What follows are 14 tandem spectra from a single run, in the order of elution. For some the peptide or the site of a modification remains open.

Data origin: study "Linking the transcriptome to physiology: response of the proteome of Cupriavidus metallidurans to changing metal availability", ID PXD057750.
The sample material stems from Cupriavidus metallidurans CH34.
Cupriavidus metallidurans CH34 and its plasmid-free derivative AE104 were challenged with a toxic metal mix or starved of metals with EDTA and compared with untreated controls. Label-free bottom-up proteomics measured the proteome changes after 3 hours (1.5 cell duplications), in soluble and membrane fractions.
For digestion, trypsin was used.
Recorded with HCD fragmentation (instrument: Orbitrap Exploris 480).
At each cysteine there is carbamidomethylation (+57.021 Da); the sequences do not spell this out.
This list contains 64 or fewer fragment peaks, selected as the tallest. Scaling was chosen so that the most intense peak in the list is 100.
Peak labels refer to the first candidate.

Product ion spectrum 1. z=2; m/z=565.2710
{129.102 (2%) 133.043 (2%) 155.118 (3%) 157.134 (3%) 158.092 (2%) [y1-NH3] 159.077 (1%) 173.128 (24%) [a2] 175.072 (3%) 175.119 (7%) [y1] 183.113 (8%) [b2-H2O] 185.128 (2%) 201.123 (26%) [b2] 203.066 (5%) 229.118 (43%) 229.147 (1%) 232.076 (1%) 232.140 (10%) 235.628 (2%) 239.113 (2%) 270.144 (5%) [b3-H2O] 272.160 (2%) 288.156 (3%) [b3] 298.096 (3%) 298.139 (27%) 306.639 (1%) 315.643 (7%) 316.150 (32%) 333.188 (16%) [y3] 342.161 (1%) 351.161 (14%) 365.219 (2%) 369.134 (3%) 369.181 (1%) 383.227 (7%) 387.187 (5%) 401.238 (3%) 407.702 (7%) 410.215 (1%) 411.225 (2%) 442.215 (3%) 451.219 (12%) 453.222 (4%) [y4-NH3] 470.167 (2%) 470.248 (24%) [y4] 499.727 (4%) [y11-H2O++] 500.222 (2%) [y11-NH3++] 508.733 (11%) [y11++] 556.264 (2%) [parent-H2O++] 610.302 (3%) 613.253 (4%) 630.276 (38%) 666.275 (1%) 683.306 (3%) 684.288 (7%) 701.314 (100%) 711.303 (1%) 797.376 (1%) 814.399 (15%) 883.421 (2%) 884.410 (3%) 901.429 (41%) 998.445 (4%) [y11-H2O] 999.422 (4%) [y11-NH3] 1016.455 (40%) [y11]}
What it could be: {"LSSGSGGNHASR": 0.80}

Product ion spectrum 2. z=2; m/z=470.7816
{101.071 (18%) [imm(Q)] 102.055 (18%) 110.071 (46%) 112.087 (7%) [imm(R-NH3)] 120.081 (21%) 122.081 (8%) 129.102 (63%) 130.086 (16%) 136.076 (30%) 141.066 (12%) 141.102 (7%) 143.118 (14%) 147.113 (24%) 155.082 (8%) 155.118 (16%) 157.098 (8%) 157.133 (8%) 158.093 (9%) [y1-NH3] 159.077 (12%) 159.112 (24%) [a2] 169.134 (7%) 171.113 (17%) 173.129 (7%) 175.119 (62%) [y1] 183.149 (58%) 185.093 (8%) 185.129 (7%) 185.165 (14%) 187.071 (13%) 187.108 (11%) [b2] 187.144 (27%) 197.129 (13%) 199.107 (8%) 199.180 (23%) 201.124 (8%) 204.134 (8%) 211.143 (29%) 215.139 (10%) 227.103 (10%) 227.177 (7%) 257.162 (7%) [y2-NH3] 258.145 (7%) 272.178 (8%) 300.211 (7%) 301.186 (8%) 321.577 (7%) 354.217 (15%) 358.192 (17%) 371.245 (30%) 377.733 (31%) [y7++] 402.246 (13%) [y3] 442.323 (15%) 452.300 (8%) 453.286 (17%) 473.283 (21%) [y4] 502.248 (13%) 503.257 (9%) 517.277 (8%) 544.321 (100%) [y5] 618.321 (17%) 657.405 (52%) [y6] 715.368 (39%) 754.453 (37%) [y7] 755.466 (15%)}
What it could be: {"VSPLAAQVR": 0.95}
Source protein: Negative regulator of flagellin synthesis (flgM, Q1LGX2)
Species: Cupriavidus metallidurans

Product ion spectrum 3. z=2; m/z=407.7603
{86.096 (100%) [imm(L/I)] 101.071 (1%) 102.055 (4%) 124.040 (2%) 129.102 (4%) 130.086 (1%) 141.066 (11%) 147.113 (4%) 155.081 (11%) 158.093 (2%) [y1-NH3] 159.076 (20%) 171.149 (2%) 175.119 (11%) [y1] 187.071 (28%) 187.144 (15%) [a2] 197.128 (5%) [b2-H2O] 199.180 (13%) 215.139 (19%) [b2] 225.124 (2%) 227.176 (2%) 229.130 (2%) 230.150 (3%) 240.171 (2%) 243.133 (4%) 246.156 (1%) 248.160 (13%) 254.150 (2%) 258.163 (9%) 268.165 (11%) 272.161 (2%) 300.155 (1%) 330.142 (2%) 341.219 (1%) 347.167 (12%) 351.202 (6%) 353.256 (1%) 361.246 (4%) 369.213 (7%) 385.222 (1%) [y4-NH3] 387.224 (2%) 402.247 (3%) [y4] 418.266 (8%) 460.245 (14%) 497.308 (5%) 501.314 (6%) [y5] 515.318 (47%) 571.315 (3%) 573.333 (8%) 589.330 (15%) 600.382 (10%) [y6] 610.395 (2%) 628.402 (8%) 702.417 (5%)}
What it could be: {"TLVVAGVR": 0.80}

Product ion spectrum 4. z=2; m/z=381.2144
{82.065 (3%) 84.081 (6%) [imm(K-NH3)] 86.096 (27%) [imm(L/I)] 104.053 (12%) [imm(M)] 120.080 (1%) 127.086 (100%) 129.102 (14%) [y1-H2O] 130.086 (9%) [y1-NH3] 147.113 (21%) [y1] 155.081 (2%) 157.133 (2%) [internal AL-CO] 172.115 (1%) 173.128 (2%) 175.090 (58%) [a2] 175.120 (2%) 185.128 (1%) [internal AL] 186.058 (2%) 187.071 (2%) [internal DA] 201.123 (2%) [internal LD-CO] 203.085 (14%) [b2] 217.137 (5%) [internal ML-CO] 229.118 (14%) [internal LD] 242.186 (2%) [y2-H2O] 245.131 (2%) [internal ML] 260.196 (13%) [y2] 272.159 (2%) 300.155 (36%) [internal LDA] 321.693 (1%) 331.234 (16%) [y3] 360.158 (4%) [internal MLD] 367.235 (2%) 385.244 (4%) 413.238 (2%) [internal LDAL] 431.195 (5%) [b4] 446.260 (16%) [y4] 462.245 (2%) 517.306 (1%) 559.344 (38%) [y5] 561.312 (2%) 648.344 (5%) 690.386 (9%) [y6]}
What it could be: {"AMLDALK": 0.98}
Source protein: Extra-cytoplasmic solute receptor (bugT, Q1LDN8)
Species: Cupriavidus metallidurans

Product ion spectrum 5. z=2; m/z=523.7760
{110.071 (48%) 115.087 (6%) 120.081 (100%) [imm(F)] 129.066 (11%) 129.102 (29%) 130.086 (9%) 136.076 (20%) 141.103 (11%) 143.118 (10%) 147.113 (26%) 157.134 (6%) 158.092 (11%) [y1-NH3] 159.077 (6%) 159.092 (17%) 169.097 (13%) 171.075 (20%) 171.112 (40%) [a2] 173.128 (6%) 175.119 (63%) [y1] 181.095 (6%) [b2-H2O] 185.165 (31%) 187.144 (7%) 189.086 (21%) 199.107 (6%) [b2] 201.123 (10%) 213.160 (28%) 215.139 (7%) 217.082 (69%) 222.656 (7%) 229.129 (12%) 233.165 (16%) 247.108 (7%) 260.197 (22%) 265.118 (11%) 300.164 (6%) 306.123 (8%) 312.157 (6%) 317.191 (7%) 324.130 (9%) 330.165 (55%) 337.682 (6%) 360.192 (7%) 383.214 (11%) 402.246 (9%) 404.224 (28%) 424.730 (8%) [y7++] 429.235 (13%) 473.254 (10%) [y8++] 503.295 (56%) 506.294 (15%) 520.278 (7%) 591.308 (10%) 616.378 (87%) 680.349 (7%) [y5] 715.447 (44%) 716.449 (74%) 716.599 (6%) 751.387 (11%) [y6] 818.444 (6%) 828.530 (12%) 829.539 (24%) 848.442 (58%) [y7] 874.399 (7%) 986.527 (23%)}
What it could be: {"TPPAVQFMR": 0.75}
Apparently also in the isolation window: TDIVIVSAAR (2+), giving b2 217.082, y3 317.191, b3 330.165, y4 404.224, b4 429.235, y5 503.295, y6 616.378, y7 715.447, y8 828.530

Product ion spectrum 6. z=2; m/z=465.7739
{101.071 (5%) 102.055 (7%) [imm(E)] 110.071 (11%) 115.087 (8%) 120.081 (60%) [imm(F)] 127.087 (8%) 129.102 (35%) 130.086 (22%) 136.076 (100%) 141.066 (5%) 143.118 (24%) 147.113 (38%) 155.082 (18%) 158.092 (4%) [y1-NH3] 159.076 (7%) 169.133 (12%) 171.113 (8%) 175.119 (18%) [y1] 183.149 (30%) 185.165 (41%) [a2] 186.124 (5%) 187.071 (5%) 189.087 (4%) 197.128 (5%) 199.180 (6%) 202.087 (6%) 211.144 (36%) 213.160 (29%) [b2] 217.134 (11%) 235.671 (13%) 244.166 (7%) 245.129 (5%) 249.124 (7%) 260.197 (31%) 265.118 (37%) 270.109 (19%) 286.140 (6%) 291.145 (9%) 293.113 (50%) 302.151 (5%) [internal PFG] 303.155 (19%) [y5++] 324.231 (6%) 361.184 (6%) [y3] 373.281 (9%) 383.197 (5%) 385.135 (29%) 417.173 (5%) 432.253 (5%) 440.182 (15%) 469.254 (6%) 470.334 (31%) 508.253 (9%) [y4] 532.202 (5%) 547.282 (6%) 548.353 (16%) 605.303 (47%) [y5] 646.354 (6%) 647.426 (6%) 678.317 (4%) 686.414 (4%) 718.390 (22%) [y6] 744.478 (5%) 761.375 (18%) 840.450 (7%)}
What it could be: {"LVLPFGER": 0.85}
Source protein: Urease accessory protein UreE (ureE, Q1LPS8)
Species: Cupriavidus metallidurans

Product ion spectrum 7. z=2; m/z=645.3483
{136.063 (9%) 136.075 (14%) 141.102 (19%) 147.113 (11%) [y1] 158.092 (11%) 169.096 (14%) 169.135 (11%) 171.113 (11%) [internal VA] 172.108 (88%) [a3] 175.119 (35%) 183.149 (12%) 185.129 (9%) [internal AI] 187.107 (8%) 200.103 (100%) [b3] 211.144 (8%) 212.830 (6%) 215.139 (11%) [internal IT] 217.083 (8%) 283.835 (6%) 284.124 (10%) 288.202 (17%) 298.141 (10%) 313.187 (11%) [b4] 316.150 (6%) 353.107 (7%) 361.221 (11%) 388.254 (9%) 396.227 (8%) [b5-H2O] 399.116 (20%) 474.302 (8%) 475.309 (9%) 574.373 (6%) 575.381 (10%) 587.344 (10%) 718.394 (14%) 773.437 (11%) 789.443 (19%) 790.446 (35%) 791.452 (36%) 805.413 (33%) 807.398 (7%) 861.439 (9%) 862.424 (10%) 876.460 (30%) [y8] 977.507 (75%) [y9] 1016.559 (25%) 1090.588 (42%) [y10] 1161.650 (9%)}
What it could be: {"GAAITVNQVAAM[Oxidation]K": 0.15, "GAATIVNQVAAM[Oxidation]K": 0.10}

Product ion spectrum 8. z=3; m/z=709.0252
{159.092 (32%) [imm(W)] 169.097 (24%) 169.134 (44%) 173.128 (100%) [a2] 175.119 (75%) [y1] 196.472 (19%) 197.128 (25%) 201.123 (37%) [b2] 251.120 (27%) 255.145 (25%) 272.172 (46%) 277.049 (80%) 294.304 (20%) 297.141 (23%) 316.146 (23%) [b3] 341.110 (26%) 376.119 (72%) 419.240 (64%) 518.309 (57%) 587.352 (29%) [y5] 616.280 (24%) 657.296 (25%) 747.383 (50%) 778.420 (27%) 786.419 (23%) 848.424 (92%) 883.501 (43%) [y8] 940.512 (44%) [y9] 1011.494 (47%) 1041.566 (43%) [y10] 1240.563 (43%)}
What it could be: {"SIDEEPVWQTGPAQAIVER": 0.90}
Source protein: Regulatory protein, TetR family (Rmet_0540, Q1LR00)
Species: Cupriavidus metallidurans

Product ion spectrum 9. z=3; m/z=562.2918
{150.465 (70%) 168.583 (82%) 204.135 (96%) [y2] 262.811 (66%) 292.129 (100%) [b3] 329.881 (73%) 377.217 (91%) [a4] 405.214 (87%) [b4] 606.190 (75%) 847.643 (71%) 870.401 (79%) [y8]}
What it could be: {"YGAILPLSDYMTGVGK": 0.90}
Source protein: ABC-type sugar transporter, periplasmic component, probable sugar binding (Rmet_2229, Q1LL68)
Species: Cupriavidus metallidurans

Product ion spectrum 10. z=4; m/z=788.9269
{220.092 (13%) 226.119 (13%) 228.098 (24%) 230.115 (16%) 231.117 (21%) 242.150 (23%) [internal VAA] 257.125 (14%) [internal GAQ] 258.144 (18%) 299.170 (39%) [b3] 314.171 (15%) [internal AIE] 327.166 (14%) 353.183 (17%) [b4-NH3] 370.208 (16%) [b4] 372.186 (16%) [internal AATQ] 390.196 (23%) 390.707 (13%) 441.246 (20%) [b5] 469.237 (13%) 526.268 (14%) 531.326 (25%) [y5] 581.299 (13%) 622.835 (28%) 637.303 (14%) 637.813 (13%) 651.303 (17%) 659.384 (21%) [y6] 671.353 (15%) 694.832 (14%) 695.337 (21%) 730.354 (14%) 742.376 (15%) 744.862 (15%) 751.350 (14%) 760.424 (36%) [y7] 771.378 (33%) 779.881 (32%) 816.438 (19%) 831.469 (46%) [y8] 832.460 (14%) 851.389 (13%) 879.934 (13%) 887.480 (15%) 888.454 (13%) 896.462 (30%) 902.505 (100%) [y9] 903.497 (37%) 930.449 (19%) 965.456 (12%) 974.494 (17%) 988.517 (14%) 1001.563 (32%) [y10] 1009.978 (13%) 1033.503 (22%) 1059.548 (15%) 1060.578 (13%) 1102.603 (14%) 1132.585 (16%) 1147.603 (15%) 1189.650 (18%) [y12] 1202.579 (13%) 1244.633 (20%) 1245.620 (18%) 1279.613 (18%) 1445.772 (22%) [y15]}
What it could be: {"AQVAAAQSAIEAAQAQVVGAQSTVAATQATIAR": 0.90}
Source protein: HlyD family secretion protein (Rmet_1685, Q1LMR0)
Species: Cupriavidus metallidurans

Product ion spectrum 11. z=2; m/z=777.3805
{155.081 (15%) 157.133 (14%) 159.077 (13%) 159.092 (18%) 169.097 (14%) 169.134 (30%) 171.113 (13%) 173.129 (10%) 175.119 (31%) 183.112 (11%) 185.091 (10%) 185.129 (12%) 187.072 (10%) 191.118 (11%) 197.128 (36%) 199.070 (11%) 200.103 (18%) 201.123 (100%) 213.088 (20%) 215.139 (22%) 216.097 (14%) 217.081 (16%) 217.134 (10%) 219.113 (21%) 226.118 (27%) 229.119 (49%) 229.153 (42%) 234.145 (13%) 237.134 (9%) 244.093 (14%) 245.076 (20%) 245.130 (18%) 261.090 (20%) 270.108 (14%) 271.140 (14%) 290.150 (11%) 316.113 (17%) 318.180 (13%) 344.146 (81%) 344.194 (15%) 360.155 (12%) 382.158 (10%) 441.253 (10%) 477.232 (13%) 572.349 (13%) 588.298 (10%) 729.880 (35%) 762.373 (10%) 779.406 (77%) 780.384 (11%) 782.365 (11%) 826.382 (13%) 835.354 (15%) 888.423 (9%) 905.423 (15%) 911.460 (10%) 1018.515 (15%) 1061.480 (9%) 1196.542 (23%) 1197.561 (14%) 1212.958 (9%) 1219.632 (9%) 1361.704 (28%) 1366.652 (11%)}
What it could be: unidentified

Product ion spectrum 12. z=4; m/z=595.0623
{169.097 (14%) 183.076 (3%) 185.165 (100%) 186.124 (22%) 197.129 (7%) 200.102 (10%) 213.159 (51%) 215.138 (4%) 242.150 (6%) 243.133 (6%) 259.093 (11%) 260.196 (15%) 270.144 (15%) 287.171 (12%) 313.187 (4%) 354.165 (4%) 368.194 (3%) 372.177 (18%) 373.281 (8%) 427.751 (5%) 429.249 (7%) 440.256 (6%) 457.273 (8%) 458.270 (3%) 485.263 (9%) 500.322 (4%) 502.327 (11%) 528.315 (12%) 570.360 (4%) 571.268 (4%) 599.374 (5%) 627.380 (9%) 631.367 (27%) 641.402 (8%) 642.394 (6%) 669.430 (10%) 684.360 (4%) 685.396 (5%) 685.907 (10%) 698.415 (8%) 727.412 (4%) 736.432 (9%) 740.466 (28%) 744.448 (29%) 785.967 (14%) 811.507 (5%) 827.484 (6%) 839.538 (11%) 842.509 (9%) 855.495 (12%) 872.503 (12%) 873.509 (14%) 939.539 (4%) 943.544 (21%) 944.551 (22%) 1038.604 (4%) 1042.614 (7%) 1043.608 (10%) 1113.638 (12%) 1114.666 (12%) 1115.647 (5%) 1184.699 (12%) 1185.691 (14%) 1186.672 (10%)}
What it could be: no peptide assigned

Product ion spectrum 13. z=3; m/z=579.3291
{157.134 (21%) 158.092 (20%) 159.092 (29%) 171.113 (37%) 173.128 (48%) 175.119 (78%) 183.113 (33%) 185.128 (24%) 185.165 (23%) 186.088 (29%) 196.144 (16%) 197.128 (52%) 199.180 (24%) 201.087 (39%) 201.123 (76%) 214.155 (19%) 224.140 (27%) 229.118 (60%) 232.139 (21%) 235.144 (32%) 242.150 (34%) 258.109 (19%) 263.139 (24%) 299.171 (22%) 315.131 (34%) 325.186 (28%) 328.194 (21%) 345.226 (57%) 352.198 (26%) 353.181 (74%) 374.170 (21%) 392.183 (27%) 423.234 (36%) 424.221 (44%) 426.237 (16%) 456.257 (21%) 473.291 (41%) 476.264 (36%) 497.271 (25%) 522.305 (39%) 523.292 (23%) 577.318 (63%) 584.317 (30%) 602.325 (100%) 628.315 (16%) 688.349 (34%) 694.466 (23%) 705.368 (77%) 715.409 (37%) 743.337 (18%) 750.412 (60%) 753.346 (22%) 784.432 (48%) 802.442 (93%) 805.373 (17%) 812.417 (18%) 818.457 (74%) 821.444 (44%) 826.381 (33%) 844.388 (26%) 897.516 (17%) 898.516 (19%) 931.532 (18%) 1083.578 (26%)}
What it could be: no peptide assigned

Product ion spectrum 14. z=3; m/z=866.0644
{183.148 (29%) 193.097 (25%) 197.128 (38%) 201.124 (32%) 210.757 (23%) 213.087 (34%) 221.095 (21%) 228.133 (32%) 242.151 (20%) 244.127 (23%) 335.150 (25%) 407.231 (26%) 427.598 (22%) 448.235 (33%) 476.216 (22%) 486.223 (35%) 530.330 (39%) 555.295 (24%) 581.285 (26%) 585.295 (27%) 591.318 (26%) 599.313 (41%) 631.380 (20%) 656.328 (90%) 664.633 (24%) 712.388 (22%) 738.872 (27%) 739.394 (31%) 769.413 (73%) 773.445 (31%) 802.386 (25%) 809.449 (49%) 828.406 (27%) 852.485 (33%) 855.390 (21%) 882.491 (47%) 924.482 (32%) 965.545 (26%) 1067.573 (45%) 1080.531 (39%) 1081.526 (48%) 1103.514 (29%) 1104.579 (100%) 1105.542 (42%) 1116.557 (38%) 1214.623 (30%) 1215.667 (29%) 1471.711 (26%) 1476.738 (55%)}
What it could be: unknown